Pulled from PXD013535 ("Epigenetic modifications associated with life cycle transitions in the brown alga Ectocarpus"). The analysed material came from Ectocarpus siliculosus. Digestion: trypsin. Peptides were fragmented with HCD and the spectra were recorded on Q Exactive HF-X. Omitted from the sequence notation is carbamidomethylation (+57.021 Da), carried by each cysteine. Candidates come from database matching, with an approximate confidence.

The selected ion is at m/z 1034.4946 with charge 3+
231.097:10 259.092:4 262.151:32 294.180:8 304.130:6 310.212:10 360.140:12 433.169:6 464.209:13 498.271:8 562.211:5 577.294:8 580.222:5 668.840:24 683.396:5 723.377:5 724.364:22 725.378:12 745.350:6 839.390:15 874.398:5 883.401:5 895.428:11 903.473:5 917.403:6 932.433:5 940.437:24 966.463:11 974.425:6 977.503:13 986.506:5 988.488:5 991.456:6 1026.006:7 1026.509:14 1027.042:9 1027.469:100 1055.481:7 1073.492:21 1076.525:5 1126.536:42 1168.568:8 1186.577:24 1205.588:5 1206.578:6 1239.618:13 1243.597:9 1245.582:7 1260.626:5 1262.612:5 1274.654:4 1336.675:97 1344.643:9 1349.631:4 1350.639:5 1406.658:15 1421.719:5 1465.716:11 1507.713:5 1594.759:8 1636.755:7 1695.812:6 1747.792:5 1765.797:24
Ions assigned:
y9+: 1027.469
y12+: 1336.675
y10+: 1126.536
y2+: 262.151
b12+: 1186.577
y8+: 940.437
b17+: 1765.797
y12++: 668.840
y6+: 724.364
b11+: 1073.492
b14+: 1406.658
y7+: 839.390
y4+: 464.209
y11+: 1239.618
int TEE: 360.140
y13+: 1465.716
int TE: 231.097
int PLV: 310.212
b13+: 1243.597
b12-H2O+: 1168.568
y5+: 577.294
y14+: 1594.759
b16+: 1636.755
b11-H2O+: 1055.481
b9+: 917.403
y15+: 1695.812
b15-H2O++: 745.350
b10+: 974.425
b15+: 1507.713
b17-H2O+: 1747.792
b17++: 883.401
b17-H2O++: 874.398
y23-NH3++: 1262.612
int EE: 259.092
First choice: EASESGPMKGVIGYTEEPLVSTDFISDSR - secure, 99%
PTMs: none
Theoretical neutral mass: 3100.4547 Da
Precursor mass error: +2.4 ppm
Bond coverage: 18 of 28
Source protein: Glyceraldehyde-3-phosphate dehydrogenase (GAP, D7FSU9)
Protein positions: 306-334
Organism: Ectocarpus siliculosus
Neutral mass: 3100.462 Da